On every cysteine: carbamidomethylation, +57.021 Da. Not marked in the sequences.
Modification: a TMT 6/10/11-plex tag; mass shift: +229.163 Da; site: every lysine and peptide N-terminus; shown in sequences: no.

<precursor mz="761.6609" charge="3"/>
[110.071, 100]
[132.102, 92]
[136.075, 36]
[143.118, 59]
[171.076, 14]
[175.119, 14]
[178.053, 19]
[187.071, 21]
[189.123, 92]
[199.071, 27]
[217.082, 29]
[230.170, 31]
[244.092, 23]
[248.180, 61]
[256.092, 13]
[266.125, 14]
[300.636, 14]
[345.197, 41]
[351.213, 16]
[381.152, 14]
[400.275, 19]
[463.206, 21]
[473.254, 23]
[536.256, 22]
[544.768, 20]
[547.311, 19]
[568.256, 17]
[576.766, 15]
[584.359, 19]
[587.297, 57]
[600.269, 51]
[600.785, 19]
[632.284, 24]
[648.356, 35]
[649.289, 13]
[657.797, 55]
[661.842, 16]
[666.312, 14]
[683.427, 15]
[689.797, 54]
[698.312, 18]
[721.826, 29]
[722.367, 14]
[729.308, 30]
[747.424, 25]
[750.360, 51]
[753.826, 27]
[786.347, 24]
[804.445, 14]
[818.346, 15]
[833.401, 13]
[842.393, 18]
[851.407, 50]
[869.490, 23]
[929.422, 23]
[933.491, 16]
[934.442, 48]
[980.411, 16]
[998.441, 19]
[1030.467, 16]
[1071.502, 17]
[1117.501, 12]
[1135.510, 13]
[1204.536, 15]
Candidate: DQGGYTM[+15.9949]HQDQEGDTDAGL
Match probability: 99%
Elemental formula: C89[13C]4H140N25[15N]O39S
Calculated mass: 2281.9596 Da
Precursor mass error: +0.5 ppm
Backbone bonds with an ion: 13 of 18
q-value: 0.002
Protein match: Microtubule-associated protein tau (MAPT, P10636)
Species: Homo sapiens
Order not shown by the fragments: G13-A17
Explained peaks: imm(H) at 110.071, y1 at 132.102, imm(Y) at 136.075, int EG at 187.071, y2 at 189.123, int DT-H2O at 199.071, int DT at 217.082, cleaved tag at 230.170, int QD at 244.092, int HQ at 266.125, b1 at 345.197, int HQD at 381.152, b2 at 473.254, b8++ at 568.256, b4 at 587.297, b9++ at 632.284, b10++ at 689.797, a5 at 722.367, b5 at 750.360, b11++ at 753.826, b12++ at 818.346, b6-H2O at 833.401, b6 at 851.407, b7-CH4SO at 934.442, b7 at 998.441, b8-CH4SO at 1071.502, b8 at 1135.510

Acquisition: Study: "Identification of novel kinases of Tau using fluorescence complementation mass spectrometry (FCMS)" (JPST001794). The material is from Homo sapiens. The study looks for new protein kinases that phosphorylate Tau, using fluorescence complementation mass spectrometry (FCMS) with Tau and kinase fluorescent fragment libraries. Candidate kinases were then tested by in vitro phosphorylation of Tau, with LC-MS/MS used to map the phosphosites. Experimental condition: treatment: in vitro phosphorylation by ZAP70. Protein cleavage by trypsin.